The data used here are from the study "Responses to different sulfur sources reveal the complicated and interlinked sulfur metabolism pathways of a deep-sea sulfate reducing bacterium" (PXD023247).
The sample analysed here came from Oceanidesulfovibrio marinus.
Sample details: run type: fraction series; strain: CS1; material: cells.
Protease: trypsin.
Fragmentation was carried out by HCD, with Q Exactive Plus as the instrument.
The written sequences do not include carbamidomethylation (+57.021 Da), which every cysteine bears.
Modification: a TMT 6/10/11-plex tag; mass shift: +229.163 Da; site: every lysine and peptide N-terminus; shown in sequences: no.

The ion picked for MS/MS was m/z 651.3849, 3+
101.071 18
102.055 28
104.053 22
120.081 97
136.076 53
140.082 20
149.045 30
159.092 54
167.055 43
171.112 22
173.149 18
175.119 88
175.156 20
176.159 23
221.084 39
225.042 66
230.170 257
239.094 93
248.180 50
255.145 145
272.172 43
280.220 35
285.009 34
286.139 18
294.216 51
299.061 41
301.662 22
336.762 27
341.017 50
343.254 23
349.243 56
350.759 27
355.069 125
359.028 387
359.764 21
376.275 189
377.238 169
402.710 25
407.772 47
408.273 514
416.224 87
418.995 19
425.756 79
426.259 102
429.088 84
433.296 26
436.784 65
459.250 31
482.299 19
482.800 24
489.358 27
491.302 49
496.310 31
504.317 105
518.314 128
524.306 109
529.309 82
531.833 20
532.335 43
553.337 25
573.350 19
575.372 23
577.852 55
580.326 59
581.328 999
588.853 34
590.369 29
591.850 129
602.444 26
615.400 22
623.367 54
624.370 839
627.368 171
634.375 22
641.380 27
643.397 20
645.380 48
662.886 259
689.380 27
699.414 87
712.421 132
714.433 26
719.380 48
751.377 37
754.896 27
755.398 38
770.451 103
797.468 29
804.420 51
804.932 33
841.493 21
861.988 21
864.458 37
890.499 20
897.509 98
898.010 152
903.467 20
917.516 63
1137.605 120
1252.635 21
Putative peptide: KLDGYFAAVLGSPR (very strong, 99%)
Mods: only the fixed ones; Chemical formula: C85[13C]8H148N20[15N]2O23; Theoretical neutral mass: 1951.1297 Da; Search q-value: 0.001; Neutral mass: 1951.133 Da; Order not fixed by the main ion series: none
Marked peaks: 120.081 (imm F); 136.076 (imm Y); 175.119 (y1); 230.170 (tag ion); 255.145 (y2-NH3); 272.172 (y2); 286.139 (internal LDG); 294.216 (b1^2+); 350.759 (b2^2+); 408.273 (b3^2+); 416.224 (y4); 436.784 (b4^2+); 518.314 (b5^2+); 529.309 (y5); 591.850 (b6^2+); 627.368 (b7^2+); 645.380 (precursor-H2O^3+); 662.886 (b8^2+); 699.414 (y7); 712.421 (b9^2+); 770.451 (y8); 797.468 (b11^2+); 917.516 (y9); 1137.605 (y11); 1252.635 (y12)